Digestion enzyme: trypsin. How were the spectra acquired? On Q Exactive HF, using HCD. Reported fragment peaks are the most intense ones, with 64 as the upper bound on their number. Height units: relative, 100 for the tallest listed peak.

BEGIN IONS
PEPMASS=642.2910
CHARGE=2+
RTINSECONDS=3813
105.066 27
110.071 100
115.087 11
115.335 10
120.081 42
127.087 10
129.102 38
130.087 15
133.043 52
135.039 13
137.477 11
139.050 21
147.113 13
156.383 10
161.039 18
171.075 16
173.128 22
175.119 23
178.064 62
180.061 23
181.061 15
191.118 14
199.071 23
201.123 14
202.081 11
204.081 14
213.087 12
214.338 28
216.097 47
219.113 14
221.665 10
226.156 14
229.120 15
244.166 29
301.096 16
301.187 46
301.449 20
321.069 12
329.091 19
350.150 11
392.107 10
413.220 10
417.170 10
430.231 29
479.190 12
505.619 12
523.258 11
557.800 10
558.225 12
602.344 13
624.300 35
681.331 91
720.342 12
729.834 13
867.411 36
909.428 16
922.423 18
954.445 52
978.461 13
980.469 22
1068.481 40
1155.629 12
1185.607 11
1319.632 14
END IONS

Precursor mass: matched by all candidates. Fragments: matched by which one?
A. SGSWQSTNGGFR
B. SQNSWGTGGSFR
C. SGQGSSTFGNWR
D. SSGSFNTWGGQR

Answer: B
Count the b and y ions that match: 1 for A, 9 for B, 4 for C and 1 for D.

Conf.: 99%
Peak labels:
120.081	F immonium
175.119	y1
199.071	b2-17
202.081	int GGS
216.097	b2
417.170	b4
523.258	y5
624.300	y6
681.331	y7
867.411	y8
954.445	y9
1068.481	y10